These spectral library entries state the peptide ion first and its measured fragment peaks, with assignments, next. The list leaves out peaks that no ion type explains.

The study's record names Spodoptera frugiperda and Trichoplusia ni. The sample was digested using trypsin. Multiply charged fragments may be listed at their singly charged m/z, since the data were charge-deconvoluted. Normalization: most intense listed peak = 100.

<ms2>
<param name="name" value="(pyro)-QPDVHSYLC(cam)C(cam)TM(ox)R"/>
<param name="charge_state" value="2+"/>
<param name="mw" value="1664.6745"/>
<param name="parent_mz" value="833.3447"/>
<mzs>110.072 133.043 136.076 158.093 175.119 181.097 209.092 258.154 324.119 519.234 532.251 560.246 619.285 629.267 647.278 679.265 743.258 810.343 856.349 923.425 955.410 1019.407 1042.443 1083.459 1106.439 1179.502</mzs>
<intensities>100 7 32 4 24 7 13 3 13 6 25 35 9 10 16 20 6 9 5 10 39 7 88 6 19 55</intensities>
<ann>"H immonium" "C(cam) immonium" "Y immonium" "y1-NH3" "y1" "a2" "b2" "y2-CH4SO" "b3" "y4-CH4SO" "a5" "b5" "a6" "b6-H2O" "b6" "y5-CH4SO" "y5" "b7" "y6" "b8" "y7-CH4SO" "y7" "y8-CH4SO" "b9" "y8" "y9-CH4SO"</ann>
</ms2>
Chance of being right: 0.99

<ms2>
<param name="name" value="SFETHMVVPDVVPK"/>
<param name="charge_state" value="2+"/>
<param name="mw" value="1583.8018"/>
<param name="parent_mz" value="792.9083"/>
<mzs>110.072 120.081 129.102 130.086 147.113 207.113 213.087 226.155 235.107 244.166 312.155 343.234 411.224 574.262 584.240 602.254 602.328 733.296 804.373 814.357 832.366 931.435 1143.514 1242.584</mzs>
<intensities>37 25 35 12 29 10 11 21 7 100 12 5 8 8 5 6 10 21 5 6 32 32 12 6</intensities>
<ann>"H immonium" "F immonium" "y1-H2O" "y1-NH3" "y1" "a2" "internal PD" "y2-H2O" "b2" "y2" "internal VPD" "y3" "internal VVPD" "a5" "b5-H2O" "b5" "y11-H2O^2" "b6" "a7" "b7-H2O" "b7" "b8" "b10" "b11"</ann>
</ms2>
Chance of being right: 0.99

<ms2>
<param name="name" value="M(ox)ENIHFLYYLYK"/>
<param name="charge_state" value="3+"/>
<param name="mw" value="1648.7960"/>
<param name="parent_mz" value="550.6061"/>
<mzs>110.072 120.081 129.102 130.086 136.076 147.113 310.176 423.259 440.216 504.219 577.271 586.322 724.340 749.390 837.427 862.472 1000.494 1009.530 1146.600</mzs>
<intensities>52 95 28 27 100 38 27 10 16 4 14 9 12 9 19 6 12 6 5</intensities>
<ann>"H immonium" "F immonium" "y1-H2O" "y1-NH3" "Y immonium" "y1" "y2" "y3" "b4-CH4SO" "b4" "b5-CH4SO" "y4" "b6-CH4SO" "y5" "b7-CH4SO" "y6" "b8-CH4SO" "y7" "y8"</ann>
</ms2>
Chance of being right: 0.99